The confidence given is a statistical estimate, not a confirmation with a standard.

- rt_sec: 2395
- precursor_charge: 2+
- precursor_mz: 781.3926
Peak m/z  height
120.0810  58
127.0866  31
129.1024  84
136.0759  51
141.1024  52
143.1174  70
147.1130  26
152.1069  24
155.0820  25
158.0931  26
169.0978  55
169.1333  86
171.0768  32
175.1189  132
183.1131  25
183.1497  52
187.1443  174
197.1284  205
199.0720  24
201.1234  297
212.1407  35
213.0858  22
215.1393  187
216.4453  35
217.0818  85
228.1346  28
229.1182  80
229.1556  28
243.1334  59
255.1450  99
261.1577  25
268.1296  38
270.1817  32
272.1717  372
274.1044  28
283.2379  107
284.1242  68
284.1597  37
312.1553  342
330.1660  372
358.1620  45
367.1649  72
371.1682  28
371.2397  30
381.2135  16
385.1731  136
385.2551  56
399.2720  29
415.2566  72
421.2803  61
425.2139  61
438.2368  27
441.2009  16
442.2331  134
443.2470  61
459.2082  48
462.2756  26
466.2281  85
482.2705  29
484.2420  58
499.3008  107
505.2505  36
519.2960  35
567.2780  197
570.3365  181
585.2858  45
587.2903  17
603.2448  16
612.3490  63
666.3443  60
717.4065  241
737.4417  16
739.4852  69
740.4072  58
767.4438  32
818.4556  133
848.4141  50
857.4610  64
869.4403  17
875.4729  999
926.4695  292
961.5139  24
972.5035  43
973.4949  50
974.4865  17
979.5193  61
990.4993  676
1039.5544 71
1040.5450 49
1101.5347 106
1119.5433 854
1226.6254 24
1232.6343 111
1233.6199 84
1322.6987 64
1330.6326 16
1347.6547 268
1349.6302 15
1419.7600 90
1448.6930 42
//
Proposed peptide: ITDIEN(deam)GTFANIPR (0.99)
Modified residues: deamidation on N6; Formula: C68H108N18O24; Matched intensity: 66%; Cleavages seen: 13 of 13; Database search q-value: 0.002; From protein: Asporin (Aspn, Q99MQ4); Position in protein: 270-283; Measured neutral mass: 1560.771 Da
Interpreted peaks: Imm-F (120.0810), y1-NH3 (158.0931), y1 (175.1189), a2 (187.1443), b2-H2O (197.1284), internal-TD-H2O (199.0720), internal-DI-CO (201.1234), b2 (215.1393), internal-TD (217.0818), internal-NI (228.1346), internal-DI (229.1182), internal-IE (243.1334), y2-NH3 (255.1450), y2 (272.1717), internal-N(deam)GT (274.1044), b3-H2O (312.1553), b3 (330.1660), internal-DIE (358.1620), y3 (385.2551), a4 (415.2566), y8++ (438.2368), b4 (443.2470), internal-TDIE (459.2082), y4-NH3 (482.2705), y4 (499.3008), y5 (570.3365), y6 (717.4065), y7 (818.4556), y8-H2O (857.4610), y8 (875.4729), y9 (990.4993), y10-H2O (1101.5347), y10 (1119.5433), y11 (1232.6343), y12-NH3 (1330.6326), y12 (1347.6547), y13 (1448.6930)

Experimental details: Sample species: Mus musculus. Experimental condition: strain: C57BL/6; material: knee joint cartilage; health: osteoarthritis (anterior cruciate ligament transection). Enzyme used for proteolysis: trypsin. These spectra were measured on Q Exactive HF.